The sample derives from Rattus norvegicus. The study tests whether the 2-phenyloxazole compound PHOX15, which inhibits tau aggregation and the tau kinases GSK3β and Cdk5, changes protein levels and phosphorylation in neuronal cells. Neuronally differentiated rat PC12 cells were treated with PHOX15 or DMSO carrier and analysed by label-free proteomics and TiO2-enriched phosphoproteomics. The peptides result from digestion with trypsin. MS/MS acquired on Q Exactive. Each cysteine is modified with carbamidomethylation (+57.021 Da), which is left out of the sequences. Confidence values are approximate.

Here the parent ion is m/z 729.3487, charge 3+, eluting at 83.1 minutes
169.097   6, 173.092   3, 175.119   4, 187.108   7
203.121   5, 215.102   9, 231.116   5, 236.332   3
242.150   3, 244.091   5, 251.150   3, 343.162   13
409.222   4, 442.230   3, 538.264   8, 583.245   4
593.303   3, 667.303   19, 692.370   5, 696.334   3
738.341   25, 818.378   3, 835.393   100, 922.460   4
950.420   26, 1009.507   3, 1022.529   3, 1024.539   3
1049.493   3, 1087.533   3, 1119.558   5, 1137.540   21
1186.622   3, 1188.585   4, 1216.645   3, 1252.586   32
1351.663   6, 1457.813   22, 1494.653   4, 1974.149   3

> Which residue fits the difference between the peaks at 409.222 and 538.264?
Peak-to-peak difference 129.042; matches glutamate (E), residue mass 129.043.

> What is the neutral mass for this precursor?
2185.024 Da, calculated as (m/z − 1.00728) × 3.

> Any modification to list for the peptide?
No reportable modification.

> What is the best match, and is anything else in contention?
1. VDQVLHTQTDVDPAEEYAR | confident

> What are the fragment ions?
175.12,y1
409.22,y3
538.26,y4
667.30,y5
738.34,y6
835.39,y7
950.42,y8
1049.49,y9
1494.65,y13
922.46,y16^2
215.10,b2
343.16,b3
442.23,b4
692.37,b6
1022.53,b9
1137.54,b10
1351.66,b12
818.38,y7-NH3
1119.56,b10-H2O
187.11,a2
169.10,internal PA
244.09,internal DQ
251.15,internal LH